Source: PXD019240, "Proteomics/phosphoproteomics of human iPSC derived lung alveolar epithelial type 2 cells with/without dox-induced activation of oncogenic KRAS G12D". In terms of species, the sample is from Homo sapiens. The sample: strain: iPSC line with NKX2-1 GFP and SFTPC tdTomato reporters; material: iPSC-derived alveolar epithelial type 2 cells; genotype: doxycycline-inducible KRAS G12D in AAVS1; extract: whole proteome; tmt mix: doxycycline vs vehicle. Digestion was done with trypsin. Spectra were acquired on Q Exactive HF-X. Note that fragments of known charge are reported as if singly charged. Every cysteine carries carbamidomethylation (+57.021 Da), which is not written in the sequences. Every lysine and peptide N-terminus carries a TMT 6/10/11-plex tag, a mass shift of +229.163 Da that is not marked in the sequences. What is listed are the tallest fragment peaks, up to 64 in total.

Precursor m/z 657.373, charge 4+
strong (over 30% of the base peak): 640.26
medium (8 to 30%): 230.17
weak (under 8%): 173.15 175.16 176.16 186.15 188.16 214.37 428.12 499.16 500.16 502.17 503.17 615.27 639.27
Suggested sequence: QQQQIEAQQQLLATKEQR (60%); else something unlisted (40%)
Precursor neutral mass: 2625.463 Da
Explained peaks:
230.17: tag ion